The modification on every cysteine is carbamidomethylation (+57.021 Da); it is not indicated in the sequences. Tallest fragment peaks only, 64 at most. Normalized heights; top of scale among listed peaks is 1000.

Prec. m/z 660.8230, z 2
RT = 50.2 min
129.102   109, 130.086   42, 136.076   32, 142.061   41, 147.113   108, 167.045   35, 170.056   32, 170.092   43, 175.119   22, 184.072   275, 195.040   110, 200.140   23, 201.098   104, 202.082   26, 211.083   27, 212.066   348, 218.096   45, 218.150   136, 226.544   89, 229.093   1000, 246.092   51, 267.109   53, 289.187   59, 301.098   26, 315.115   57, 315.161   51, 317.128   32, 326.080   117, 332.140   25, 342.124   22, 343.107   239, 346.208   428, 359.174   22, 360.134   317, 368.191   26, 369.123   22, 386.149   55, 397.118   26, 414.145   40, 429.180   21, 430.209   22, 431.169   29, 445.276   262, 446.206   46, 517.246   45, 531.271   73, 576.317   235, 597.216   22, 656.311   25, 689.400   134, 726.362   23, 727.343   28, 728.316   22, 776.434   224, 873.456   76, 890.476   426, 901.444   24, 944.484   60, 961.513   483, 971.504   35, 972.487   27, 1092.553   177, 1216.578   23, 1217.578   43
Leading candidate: NNMANSLMVGAAK (confidence 0.99)
Formula: C53H93N17O18S2; Calculated mass: 1319.6326 Da; Precursor error: -0.9 ppm; Cleavages seen: 11 of 12; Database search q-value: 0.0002; Organism: Fervidobacterium changbaicum; Observed mass: 1319.631 Da
Matched peaks:
147.113: y1
218.150: y2
289.187: y3
346.208: y4
445.276: y5
576.317: y6
689.400: y7
776.434: y8
890.476: y9
961.513: y10
1092.553: y11
229.093: b2
360.134: b3
431.169: b4
129.102: y1-H2O
130.086: y1-NH3
200.140: y2-H2O
873.456: y9-NH3
944.484: y10-NH3
211.083: b2-H2O
212.066: b2-NH3
342.124: b3-H2O
343.107: b3-NH3
414.145: b4-NH3
201.098: a2
332.140: a3
184.072: int(NS-H2O)
202.082: int(NS)
218.096: int(NM-CO)
246.092: int(NM)
317.128: int(NMA)
359.174: int(MVGA)
446.206: int(NSLM)

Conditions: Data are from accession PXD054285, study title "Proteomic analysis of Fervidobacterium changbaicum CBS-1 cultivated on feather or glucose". The specimen is from Fervidobacterium changbaicum. Sample conditions: strain: CBS-1; genome: CP026721. Peptides were produced with trypsin as the protease. MS/MS acquired on Orbitrap Exploris 480.